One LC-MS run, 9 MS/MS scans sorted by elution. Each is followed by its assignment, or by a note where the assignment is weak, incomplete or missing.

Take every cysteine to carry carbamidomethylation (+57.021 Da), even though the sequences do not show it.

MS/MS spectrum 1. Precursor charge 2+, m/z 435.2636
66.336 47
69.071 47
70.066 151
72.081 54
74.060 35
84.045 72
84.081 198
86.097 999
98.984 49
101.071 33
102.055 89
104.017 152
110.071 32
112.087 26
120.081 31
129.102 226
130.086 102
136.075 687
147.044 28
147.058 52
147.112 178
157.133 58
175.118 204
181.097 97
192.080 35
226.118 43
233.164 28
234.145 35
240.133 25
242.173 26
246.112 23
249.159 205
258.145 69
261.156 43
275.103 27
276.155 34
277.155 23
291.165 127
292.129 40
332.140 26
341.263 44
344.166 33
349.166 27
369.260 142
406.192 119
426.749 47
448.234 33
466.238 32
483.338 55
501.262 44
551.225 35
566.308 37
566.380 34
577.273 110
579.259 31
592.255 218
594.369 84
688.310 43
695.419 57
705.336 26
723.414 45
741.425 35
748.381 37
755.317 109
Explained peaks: no assignments
What it could be: not identified

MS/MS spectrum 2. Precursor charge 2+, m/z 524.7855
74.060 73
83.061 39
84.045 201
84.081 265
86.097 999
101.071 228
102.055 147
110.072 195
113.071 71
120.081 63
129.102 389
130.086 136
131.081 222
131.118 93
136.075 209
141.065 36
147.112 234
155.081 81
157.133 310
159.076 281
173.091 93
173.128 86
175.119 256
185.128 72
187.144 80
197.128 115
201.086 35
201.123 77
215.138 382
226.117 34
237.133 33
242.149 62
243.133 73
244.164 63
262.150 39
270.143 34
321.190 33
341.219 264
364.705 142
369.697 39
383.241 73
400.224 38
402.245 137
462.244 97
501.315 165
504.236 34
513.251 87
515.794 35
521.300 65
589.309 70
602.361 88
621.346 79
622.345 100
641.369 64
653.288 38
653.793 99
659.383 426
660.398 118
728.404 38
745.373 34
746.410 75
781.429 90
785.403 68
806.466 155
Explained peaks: no assignments
What it could be: no peptide assigned

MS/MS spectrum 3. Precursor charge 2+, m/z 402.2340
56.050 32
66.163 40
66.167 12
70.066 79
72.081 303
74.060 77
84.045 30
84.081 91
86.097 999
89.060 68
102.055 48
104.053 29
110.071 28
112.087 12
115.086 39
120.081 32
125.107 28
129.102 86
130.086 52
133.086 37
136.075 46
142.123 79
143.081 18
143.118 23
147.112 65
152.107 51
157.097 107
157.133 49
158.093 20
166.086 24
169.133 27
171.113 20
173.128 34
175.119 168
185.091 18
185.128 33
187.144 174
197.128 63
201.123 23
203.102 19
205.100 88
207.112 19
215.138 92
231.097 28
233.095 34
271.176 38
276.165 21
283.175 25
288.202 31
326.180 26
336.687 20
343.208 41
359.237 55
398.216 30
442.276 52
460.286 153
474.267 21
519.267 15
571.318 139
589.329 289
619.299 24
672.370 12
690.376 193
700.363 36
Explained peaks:
mz,ion
175.119,y1 +R
288.202,y2 +I
359.237,y3 +A
460.286,y4 +T
589.329,y5 +E
690.376,y6 +T
215.138,b2 +LT
158.093,y1-NH3
271.176,y2-NH3
442.276,y4-H2O
571.318,y5-H2O
672.370,y6-H2O
336.687,y6-H2O^2+
197.128,b2-H2O
187.144,a2
157.133,int AI-CO
185.128,int AI
203.102,int TE-CO
231.097,int TE
74.060,imm(T)
84.045,imm(E-H2O)
86.097,imm(L/I)
102.055,imm(E)
112.087,imm(R-NH3)
What it could be:
#1 LTETAIR [very strong]
Chemical formula: C34H62N10O12; Explained intensity: 60%; Bonds covered: 6 of 6; Species: Mus musculus

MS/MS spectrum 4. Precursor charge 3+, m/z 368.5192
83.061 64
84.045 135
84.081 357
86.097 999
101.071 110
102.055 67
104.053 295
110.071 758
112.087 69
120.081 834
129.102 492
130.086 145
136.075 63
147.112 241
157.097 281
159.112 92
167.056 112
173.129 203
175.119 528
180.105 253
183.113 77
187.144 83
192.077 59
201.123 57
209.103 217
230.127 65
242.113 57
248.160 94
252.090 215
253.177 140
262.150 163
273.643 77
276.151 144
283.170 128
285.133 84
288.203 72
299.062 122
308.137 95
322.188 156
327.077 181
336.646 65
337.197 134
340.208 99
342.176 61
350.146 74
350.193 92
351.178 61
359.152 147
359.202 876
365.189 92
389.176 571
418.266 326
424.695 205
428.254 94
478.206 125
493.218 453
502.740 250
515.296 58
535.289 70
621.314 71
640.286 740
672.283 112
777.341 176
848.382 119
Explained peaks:
mz,ion
147.112,y1 +K
777.341,y8
389.176,y8^2+
848.382,y9 +A
424.695,y9^2+
502.740,y10^2+ +R
129.102,y1-H2O
130.086,y1-NH3
308.137,y6-H2O^2+
120.081,b2-NH3^2+
84.045,imm(E-H2O)
84.081,imm(K-NH3)
102.055,imm(E)
112.087,imm(R-NH3)
What it could be:
#1 VRAGSDGEANK [very weak]

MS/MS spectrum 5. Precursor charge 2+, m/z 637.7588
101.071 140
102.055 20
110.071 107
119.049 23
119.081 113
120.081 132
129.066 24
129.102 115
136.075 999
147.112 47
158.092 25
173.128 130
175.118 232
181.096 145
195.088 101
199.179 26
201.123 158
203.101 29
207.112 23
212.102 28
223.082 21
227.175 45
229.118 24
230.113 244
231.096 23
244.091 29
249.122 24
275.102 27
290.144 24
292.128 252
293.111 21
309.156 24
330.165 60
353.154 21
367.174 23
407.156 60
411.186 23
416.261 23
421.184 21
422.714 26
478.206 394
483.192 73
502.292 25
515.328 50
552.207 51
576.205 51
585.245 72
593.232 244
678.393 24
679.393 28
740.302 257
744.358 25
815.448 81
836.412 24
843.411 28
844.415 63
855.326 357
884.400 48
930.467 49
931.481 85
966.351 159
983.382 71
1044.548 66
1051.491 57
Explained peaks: no assignments
What it could be: no reliable match

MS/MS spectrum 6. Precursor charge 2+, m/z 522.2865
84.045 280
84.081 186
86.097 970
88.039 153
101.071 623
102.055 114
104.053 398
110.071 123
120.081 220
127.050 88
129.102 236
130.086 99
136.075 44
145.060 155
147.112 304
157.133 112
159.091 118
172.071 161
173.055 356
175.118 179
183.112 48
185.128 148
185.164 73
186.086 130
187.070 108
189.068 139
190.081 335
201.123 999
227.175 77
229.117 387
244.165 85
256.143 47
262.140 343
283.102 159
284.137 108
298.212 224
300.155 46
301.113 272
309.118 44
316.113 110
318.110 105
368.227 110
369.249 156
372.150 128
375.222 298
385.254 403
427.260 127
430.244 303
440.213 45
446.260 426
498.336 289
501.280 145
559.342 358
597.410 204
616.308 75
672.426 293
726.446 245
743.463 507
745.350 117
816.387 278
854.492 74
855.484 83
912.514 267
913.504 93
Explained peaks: no assignments
What it could be: no reliable match

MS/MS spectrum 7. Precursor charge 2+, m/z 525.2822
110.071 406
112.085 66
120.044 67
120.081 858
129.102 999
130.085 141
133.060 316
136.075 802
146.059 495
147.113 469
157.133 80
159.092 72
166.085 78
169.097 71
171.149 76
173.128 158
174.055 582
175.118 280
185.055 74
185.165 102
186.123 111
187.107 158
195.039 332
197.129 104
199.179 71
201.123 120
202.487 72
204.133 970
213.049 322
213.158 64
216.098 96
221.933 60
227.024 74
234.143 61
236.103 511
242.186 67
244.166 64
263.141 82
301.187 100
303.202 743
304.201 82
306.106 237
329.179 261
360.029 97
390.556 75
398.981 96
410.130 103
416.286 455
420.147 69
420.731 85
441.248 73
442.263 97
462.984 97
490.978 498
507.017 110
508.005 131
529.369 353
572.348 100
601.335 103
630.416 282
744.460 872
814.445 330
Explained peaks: no assignments
What it could be: no confident match

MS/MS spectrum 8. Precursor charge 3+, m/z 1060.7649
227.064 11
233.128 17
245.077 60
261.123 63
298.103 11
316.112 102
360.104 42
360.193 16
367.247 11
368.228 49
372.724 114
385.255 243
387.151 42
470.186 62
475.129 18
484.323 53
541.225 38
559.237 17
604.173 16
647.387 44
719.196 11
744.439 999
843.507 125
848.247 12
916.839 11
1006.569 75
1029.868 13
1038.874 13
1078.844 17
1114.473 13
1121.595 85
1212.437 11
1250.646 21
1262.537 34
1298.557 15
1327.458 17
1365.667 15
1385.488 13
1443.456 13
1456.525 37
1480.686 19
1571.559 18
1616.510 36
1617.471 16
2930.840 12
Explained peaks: no assignments
What it could be: no confident match

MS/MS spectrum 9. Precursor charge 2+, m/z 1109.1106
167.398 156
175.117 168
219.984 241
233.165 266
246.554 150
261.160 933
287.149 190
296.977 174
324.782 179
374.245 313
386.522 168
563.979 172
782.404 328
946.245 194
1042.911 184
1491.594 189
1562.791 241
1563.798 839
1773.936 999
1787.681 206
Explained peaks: no assignments
What it could be: unidentified

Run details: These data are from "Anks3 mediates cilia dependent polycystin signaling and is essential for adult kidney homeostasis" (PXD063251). Sampled organism(s): Mus musculus. Sample conditions: strain: Pkd1 flox/flox; Pax8rtTA; TetOCre; material: primary kidney cell culture; extract: anti-Anks3 immunoprecipitate, 75 kDa gel band. The sample was digested using trypsin. MS instrument: Q Exactive Plus.